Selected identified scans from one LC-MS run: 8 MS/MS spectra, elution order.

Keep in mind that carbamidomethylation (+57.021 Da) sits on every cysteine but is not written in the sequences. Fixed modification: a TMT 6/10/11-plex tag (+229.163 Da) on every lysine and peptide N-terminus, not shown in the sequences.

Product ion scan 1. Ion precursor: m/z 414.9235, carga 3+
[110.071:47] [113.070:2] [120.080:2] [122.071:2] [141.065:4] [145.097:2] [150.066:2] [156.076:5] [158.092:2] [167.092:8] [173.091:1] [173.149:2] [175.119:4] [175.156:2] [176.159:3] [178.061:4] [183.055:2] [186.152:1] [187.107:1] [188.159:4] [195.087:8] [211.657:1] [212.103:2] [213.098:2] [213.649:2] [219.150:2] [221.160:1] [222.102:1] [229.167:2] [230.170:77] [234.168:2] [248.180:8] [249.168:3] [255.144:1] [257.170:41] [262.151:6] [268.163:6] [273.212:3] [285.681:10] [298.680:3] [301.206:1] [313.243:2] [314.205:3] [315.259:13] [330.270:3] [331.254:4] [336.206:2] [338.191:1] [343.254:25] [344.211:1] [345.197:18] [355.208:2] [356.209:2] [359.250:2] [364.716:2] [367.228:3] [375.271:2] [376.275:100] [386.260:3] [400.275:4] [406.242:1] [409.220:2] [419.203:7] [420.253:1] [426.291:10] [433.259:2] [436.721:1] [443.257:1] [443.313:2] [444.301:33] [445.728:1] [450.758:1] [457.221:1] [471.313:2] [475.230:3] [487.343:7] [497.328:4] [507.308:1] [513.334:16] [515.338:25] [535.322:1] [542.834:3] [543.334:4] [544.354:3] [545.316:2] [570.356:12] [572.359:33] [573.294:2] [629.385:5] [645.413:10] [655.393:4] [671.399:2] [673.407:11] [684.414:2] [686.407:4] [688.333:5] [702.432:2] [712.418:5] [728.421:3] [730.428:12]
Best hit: LTAGTGHK
Est. probability: 99%
Peak identities: 110.071 [Imm-H], 145.097 [int. TA-CO], 167.092 [int. GH-CO], 173.091 [int. TA], 195.087 [int. GH], 230.170 [tag ion], 257.170 [y2²⁺], 285.681 [y3²⁺], 315.259 [a1], 336.206 [y4²⁺], 343.254 [b1], 359.250 [y1-NH3], 364.716 [y5²⁺], 376.275 [y1], 426.291 [b2-H2O], 444.301 [b2], 450.758 [y7²⁺], 487.343 [a3], 497.328 [b3-H2O], 513.334 [y2], 515.338 [b3], 570.356 [y3], 572.359 [b4], 645.413 [a5], 655.393 [b5-H2O], 671.399 [y4], 673.407 [b5], 702.432 [a6], 712.418 [b6-H2O], 728.421 [y5], 730.428 [b6]

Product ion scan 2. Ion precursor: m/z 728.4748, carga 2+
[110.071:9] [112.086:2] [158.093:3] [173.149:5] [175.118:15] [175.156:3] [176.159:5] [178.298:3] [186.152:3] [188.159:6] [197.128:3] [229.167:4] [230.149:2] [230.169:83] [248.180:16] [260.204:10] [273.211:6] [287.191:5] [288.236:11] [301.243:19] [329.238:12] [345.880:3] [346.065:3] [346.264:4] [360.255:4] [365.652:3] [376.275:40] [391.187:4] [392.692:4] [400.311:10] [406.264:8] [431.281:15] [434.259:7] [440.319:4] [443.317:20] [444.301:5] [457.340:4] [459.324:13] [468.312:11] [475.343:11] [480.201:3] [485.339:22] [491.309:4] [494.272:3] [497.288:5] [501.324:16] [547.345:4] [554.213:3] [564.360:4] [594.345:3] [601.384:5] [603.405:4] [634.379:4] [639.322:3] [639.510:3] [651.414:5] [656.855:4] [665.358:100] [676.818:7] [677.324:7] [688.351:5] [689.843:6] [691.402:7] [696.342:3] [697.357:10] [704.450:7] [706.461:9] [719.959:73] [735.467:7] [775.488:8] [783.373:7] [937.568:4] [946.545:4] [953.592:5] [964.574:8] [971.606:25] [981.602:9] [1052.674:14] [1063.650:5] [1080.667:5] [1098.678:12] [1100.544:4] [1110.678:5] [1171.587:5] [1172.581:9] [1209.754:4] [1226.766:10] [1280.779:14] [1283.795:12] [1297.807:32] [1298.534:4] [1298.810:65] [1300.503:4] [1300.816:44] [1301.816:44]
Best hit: VRPVATQVK
Est. probability: 99%
From protein: Treacle protein (Tcof1, O08784); Residues: 513-521; Protein's organism: Mus musculus
Peak identities: 112.086 [Imm-R-NH3], 230.169 [tag ion], 301.243 [a1], 329.238 [b1], 376.275 [y1], 457.340 [a2], 468.312 [b2-NH3], 475.343 [y2], 485.339 [b2], 491.309 [b7²⁺], 564.360 [y8²⁺], 603.405 [y3], 704.450 [y4], 719.959 [precursor-NH3²⁺], 735.467 [b5-NH3], 775.488 [y5], 953.592 [y7-H2O], 964.574 [b7-NH3], 971.606 [y7], 981.602 [b7], 1052.674 [a8], 1063.650 [b8-NH3], 1080.667 [b8], 1110.678 [y8-NH3]

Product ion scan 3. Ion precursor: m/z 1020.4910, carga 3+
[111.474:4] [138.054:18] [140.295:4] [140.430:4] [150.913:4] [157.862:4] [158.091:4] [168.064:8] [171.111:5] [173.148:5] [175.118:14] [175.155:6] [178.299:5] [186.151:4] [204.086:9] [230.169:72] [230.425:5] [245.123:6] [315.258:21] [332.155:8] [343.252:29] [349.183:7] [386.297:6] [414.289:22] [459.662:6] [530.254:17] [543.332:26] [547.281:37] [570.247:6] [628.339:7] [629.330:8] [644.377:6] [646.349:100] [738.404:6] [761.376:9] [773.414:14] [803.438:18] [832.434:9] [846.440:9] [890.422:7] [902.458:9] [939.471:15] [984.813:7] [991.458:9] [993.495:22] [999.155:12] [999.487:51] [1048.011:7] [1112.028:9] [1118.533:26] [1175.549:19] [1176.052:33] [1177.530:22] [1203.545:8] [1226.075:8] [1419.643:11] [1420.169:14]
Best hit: LAETEETDKSETM[+15.9949]ETEDVPTSSR
Est. probability: 99%
From protein: Transferrin receptor protein 1 (Tfrc, Q62351); Residues: 101-123; Protein's organism: Mus musculus
Peak identities: 158.091 [y1-NH3], 175.118 [y1], 230.169 [tag ion], 245.123 [y2-NH3], 315.258 [a1], 332.155 [y3-NH3], 343.252 [b1], 349.183 [y3], 386.297 [a2], 414.289 [b2], 530.254 [y5-NH3], 543.332 [b3], 547.281 [y5], 628.339 [y6-H2O], 629.330 [y6-NH3], 644.377 [b4], 646.349 [y6], 738.404 [b9²⁺], 761.376 [y7], 773.414 [b5], 846.440 [b11²⁺], 890.422 [y8], 902.458 [b6], 991.458 [y9], 999.155 [precursor-CH4SO³⁺], 1118.533 [b8], 1203.545 [y11-CH4SO]

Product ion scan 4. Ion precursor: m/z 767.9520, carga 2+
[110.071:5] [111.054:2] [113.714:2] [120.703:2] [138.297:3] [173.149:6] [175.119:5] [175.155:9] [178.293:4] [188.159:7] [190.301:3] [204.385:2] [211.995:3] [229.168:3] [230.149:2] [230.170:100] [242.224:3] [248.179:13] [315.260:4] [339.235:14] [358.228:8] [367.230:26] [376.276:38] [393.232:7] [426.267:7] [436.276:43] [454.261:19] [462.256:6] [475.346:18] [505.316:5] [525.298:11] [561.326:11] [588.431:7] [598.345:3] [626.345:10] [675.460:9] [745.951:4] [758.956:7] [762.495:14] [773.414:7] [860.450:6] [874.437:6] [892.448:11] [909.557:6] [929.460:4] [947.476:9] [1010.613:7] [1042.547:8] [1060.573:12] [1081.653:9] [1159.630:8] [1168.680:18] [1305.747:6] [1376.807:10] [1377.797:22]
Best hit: HSATFSSIVK
Est. probability: 99%
Peak identities: 110.071 [Imm-H], 230.170 [tag ion], 339.235 [a1], 367.230 [b1], 376.276 [y1], 426.267 [a2], 454.261 [b2], 475.346 [y2], 525.298 [b3], 588.431 [y3], 626.345 [b4], 675.460 [y4], 758.956 [precursor-H2O²⁺], 762.495 [y5], 773.414 [b5], 860.450 [b6], 909.557 [y6], 929.460 [b7-H2O], 947.476 [b7], 1010.613 [y7], 1042.547 [b8-H2O], 1060.573 [b8], 1081.653 [y8], 1159.630 [b9], 1168.680 [y9]

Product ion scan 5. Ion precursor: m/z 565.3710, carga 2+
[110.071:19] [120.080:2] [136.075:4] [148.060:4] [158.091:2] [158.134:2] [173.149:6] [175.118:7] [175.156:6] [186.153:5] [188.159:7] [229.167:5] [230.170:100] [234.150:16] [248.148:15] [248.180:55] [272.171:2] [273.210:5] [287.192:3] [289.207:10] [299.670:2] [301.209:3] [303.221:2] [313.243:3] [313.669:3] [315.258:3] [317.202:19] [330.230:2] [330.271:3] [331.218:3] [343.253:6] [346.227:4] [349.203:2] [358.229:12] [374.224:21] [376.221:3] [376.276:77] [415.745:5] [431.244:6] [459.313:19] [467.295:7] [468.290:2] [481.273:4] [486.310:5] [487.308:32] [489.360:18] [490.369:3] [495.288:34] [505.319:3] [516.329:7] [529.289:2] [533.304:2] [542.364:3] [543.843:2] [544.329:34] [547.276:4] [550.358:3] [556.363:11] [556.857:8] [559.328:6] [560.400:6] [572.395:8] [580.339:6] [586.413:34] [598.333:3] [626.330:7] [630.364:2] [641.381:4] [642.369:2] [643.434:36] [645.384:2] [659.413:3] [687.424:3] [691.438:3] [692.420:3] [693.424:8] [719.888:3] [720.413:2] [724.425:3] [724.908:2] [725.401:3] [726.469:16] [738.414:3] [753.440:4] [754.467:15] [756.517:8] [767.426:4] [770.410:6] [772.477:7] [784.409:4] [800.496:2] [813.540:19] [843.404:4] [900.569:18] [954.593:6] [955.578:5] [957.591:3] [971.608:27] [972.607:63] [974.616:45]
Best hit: SGLGPIK
Est. probability: 98%
Peak identities: 230.170 [tag ion], 289.207 [a1], 317.202 [b1], 346.227 [a2], 374.224 [b2], 376.276 [y1], 459.313 [a3], 487.308 [b3], 489.360 [y2], 544.329 [b4], 556.363 [precursor-H2O²⁺], 556.857 [precursor-NH3²⁺], 586.413 [y3], 641.381 [b5], 643.434 [y4], 726.469 [a6], 754.467 [b6], 756.517 [y5], 813.540 [y6]

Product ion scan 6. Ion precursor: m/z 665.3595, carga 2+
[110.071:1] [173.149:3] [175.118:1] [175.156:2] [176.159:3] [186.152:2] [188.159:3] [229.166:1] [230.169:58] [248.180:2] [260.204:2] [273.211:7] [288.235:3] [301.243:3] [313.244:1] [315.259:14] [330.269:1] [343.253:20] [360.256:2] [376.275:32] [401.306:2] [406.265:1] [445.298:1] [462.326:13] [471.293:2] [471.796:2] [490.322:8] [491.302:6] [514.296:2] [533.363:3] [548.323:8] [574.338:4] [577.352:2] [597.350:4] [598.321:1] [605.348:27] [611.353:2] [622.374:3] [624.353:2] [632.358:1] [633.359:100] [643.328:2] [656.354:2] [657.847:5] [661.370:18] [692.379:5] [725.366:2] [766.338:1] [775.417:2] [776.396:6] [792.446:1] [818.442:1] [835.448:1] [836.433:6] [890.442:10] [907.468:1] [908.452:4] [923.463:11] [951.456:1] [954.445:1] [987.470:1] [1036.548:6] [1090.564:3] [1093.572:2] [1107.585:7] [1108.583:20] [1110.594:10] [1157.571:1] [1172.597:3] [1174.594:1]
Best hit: LFSDDM[+15.9949]K
Est. probability: 85%
Next best: LFSDM[+15.9949]DK [10%]
From protein: Long-chain-fatty-acid--CoA ligase (Acsl6, A8IP90); Residues: 350-356; Protein's organism: Mus musculus
Peak identities, taking the likeliest candidate: 230.169 [tag ion], 315.259 [a1], 343.253 [b1], 376.275 [y1], 462.326 [a2], 490.322 [b2], 574.338 [y3-CH4SO], 577.352 [b3], 633.359 [precursor-CH4SO²⁺], 656.354 [precursor-H2O²⁺], 692.379 [b4], 776.396 [y5-CH4SO], 890.442 [b6-CH4SO], 923.463 [y6-CH4SO], 954.445 [b6], 987.470 [y6]

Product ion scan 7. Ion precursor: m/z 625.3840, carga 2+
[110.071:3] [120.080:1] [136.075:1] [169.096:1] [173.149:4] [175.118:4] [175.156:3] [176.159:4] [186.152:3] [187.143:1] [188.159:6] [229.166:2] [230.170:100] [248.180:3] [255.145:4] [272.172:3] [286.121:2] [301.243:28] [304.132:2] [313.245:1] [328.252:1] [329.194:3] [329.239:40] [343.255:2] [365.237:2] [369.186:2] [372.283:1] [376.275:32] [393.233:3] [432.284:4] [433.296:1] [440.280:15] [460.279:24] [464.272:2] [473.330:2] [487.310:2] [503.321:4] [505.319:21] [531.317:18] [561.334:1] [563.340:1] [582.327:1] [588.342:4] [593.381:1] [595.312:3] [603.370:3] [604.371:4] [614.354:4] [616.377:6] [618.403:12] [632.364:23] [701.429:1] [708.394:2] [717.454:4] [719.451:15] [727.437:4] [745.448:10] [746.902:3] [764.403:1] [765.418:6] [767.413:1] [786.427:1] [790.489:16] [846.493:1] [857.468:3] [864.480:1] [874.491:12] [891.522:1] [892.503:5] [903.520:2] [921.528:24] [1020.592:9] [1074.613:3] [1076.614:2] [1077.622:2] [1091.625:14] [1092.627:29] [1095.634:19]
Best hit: VMATIEK
Est. probability: 99%
Peak identities: 230.170 [tag ion], 286.121 [int. MAT-H2O], 301.243 [a1], 304.132 [int. MAT], 329.239 [b1], 376.275 [y1], 432.284 [a2], 460.279 [b2], 487.310 [y2-H2O], 503.321 [a3], 505.319 [y2], 531.317 [b3], 604.371 [a4], 614.354 [b4-H2O], 616.377 [precursor-H2O²⁺], 618.403 [y3], 632.364 [b4], 717.454 [a5], 719.451 [y4], 727.437 [b5-H2O], 745.448 [b5], 790.489 [y5], 846.493 [a6], 874.491 [b6], 903.520 [y6-H2O], 921.528 [y6]

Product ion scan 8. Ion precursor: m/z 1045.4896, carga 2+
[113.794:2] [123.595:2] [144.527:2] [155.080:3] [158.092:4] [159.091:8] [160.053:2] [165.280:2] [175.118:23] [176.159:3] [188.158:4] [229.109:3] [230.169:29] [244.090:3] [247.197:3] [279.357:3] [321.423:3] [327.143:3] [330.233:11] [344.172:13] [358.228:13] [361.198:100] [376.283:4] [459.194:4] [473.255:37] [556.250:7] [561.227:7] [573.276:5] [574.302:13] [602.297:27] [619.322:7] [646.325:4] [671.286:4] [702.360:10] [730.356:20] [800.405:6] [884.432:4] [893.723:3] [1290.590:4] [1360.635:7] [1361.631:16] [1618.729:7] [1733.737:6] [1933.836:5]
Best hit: QDEQPGYNELNPDWR
Est. probability: 99%
From protein: Neuroblastoma amplified sequence (Nbas, E9Q411); Residues: 357-371; Protein's organism: Mus musculus
Peak identities: 155.080 [int. PG], 158.092 [y1-NH3], 159.091 [Imm-W], 175.118 [y1], 230.169 [tag ion], 244.090 [int. NE], 330.233 [a1], 344.172 [y2-NH3], 358.228 [b1], 361.198 [y2], 459.194 [y3-NH3], 473.255 [b2], 556.250 [y4-NH3], 561.227 [int. PGYNE], 573.276 [y4], 574.302 [a3], 602.297 [b3], 702.360 [a4], 730.356 [b4], 800.405 [y6], 884.432 [b6], 1360.635 [y11]

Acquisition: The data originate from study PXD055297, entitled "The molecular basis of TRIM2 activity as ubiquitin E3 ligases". The study's record names Homo sapiens and Mus musculus. Experimental condition: method: TMT isobaric labelling, high pH reversed-phase fractionation, nanoLC-MS/MS DDA; fraction: fraction 3. Proteolytic enzyme: trypsin. Precursors were fragmented using HCD.